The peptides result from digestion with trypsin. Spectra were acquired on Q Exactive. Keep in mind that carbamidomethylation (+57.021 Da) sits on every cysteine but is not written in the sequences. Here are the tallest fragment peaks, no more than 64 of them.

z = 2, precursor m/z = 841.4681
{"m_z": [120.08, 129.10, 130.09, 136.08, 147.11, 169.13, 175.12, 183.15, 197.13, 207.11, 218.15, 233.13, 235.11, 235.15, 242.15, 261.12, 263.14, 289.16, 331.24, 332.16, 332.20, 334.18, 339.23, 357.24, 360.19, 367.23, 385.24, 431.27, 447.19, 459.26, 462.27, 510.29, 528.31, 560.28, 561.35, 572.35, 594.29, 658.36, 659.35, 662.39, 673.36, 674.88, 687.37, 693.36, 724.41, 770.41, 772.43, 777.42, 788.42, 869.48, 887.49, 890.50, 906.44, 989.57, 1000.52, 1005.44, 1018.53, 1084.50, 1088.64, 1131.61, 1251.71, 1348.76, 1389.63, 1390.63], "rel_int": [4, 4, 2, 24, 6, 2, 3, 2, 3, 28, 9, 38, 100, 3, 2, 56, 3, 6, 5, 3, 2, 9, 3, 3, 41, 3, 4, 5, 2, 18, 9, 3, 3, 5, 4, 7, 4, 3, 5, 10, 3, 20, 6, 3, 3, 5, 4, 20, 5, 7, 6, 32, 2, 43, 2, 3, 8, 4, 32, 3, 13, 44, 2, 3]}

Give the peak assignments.
147.11 is y1 +K; 218.15 is y2 +A; 331.24 is y3 +I; 462.27 is y4 +M; 561.35 is y5 +V; 662.39 is y6 +T; 777.42 is y7 +D; 890.50 is y8 +L; 989.57 is y9 +V; 1088.64 is y10 +V; 1251.71 is y11 +Y; 1348.76 is y12 +P; 674.88 is y12^2; 724.41 is y13^2 +V; 235.11 is b2 +YA; 334.18 is b3 +V; 594.29 is b5 +PY; 693.36 is b6 +V; 129.10 is y1-H2O; 130.09 is y1-NH3; 207.11 is a2; 169.13 is internal VP-CO; 197.13 is internal VP; 233.13 is internal PY-CO; 235.15 is internal YV-CO; 261.12 is internal PY; 263.14 is internal YV; 332.16 is internal TVM; 360.19 is internal VPY; 447.19 is internal DTVM; 459.26 is internal VPYV; 572.35 is internal PYVVL; 687.37 is internal PYVVLD; 136.08 is immonium Y

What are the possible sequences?
YAVPYVVLDTVMIAK
P(correct): 0.99